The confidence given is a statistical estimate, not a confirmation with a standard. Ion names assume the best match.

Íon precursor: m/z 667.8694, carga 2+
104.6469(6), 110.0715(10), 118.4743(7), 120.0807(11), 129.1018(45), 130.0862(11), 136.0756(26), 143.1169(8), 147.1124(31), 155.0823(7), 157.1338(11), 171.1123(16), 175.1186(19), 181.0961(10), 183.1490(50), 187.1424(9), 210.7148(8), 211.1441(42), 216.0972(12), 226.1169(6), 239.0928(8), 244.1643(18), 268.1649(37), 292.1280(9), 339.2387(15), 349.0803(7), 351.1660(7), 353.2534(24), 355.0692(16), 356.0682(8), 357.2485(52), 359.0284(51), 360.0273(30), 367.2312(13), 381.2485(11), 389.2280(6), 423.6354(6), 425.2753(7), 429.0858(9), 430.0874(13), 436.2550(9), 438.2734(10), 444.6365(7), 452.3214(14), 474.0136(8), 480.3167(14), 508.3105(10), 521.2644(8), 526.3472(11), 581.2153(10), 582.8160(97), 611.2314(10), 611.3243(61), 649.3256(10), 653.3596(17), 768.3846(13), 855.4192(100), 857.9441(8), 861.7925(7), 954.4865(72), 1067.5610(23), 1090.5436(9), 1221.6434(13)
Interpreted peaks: y1 (147.11), y3 (438.27), y5 (653.36), y6 (768.38), y7 (855.42), y8 (954.49), y9 (1067.56), y10(2+) (582.82), y11 (1221.64), y11(2+) (611.32), b2 (171.11), b3 (268.16), b4 (381.25), b5 (480.32), y1-H2O (129.10), y1-NH3 (130.09), a2 (143.12), a4 (353.25), a5 (452.32), int GP (155.08), int PL-CO (183.15), int PL (211.14), int SQ (216.10), int QY (292.13), int GPLV (367.23), imm Y (136.08)
Hits:
1. LGPLVSDSQYKK	secure
Chemical formula: C60H99N15O19 | Error: +0.1 ppm | Intensity explained: 63% | Bonds covered: 9 of 11 | Order not fixed by the main ion series: S8-Q9, Y10-K11

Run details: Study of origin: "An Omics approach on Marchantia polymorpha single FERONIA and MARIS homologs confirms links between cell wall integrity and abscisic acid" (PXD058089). Sampled organism(s): Marchantia polymorpha. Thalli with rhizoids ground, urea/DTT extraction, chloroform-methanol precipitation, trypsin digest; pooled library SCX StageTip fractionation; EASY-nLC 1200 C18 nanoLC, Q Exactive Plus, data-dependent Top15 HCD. Proteins were digested with trypsin. Fragment spectra were generated by HCD and measured on Q Exactive Plus.